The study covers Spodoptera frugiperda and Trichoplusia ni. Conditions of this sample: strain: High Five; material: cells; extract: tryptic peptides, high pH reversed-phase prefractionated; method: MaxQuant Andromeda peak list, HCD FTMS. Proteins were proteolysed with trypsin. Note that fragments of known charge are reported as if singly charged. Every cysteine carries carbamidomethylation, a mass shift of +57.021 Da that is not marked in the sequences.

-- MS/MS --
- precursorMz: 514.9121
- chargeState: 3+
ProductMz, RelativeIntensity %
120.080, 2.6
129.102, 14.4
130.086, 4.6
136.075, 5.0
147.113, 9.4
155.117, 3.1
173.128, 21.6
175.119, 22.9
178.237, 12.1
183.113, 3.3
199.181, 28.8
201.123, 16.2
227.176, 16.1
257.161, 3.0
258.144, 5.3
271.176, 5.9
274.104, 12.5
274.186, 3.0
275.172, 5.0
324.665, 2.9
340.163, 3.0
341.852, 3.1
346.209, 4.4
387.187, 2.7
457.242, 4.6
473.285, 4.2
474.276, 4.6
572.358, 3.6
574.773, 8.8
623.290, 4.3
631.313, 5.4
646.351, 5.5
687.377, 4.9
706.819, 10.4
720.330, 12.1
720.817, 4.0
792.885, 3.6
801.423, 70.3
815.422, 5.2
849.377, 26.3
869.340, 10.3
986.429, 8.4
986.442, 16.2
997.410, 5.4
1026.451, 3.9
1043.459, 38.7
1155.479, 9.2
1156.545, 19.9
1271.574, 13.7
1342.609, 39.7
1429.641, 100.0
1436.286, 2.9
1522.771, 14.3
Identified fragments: y13 (1429.641), y12 (1342.609), y9 (1043.459), y7 (849.377), a2 (173.128), y10 (1156.545), y8 (986.442), b2 (201.123), y1-H2O (129.102), y11 (1271.574), internal-SAD (274.104), y6 (720.330), y13-NH3 2+ (706.819), y1 (147.113), y2-NH3 (258.144), y2 (275.172), y1-NH3 (130.086), y4-NH3 (457.242), y3 (346.209), b2-H2O (183.113), y2-H2O (257.161), b4 (387.187)
Candidate peptides: {"LSADIGHEMDQAQK": "99%"}
PTMs: none; Molecular formula: C63H103N19O24S; Calculated monoisotopic mass: 1541.7144 Da; Intensity explained: 57%; Bond coverage: 11 of 13; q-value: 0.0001; Protein match: Transmembrane GTPase Marf (LOC113504448, A0A7E5WP95); Residues: 487-500; Precursor neutral mass: 1541.714 Da; Order not fixed by the main ion series: M9-Q11